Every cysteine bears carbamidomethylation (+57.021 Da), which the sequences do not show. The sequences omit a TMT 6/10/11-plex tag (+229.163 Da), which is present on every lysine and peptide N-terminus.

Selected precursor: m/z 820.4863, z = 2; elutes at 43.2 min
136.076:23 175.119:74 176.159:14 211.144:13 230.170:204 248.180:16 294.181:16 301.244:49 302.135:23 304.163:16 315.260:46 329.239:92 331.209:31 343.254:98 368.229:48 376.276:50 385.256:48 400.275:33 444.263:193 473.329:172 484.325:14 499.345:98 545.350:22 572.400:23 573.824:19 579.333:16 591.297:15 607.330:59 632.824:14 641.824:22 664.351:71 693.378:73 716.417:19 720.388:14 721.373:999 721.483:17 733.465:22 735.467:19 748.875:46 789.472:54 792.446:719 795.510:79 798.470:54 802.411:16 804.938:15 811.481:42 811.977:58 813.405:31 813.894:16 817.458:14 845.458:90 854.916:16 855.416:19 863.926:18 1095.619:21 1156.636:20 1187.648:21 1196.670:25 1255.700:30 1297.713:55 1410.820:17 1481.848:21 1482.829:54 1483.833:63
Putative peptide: LTTGNEPITVPLR
Est. probability: 0.99
Mods: only the fixed ones
Formula: C70[13C]4H127N18[15N]O22
Calculated mass: 1638.9508 Da
Explained intensity: 23%
Cleavages seen: 8 of 12
Assigned peaks: y1 (175.12), y3 (385.26), y4 (484.33), y7 (795.51), y10 (1095.62), y11 (1196.67), y12 (1297.71), b1 (343.25), b3 (545.35), b5 (716.42), b6 (845.46), b9 (1156.64), b10 (1255.70), y3-17 (368.23), a1 (315.26), a6 (817.46), precursor-18^2 (811.48), precursor-17^2 (811.98), cleaved tag (230.17)

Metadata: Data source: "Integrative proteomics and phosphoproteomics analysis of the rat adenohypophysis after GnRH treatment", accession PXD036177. Species: Rattus norvegicus. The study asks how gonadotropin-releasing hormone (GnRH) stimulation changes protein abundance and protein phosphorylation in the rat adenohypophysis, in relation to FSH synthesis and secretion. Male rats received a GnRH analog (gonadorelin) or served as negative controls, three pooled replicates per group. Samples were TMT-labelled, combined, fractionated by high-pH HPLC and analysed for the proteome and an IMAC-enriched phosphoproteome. Digest: trypsin. Note that the data were acquired on Q Exactive HF with HCD fragmentation.